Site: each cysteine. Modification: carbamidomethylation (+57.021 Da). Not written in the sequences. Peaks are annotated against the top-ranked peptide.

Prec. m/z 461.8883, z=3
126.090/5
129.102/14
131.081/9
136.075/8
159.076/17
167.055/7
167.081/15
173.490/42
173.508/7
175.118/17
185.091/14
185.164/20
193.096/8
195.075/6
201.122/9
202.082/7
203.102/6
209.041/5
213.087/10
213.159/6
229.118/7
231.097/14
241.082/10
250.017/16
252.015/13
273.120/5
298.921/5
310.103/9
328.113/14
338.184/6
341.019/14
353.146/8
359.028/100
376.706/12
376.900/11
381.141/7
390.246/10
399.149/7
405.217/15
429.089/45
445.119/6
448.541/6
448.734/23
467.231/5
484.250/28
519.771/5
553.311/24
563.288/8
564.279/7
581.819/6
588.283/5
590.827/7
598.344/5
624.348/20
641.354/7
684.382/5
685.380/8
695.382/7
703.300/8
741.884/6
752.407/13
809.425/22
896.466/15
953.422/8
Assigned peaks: y(10)(2+) = 484.25, y(4) = 553.31, y(9)(2+) = 448.73, y(8) = 809.43, y(5) = 624.35, y(1) = 175.12, y(8)(2+) = 405.22, y(9) = 896.47, a(2) = 231.10, b(3)-H2O = 328.11, y(7) = 752.41, y(7)(2+) = 376.71, y(3) = 390.25, b(2)-H2O = 241.08, imm(Y) = 136.08, y(12)(2+) = 563.29, b(4)-H2O = 399.15, internal SGG = 202.08, y(6) = 695.38, internal ASGG = 273.12, y(11)(2+) = 519.77
Proposed sequence: EESAASGGAAYSKR - 0.99
Mods: none | Molecular formula: C56H90N18O23 | Bond coverage: 11 of 13 | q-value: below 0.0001 | Organism: Mus musculus | Residues whose order the peaks leave open: S12-K13

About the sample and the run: Sample species: Mus musculus. Proteins were cut into peptides with trypsin. Recorded with HCD fragmentation (instrument: Orbitrap Fusion Lumos).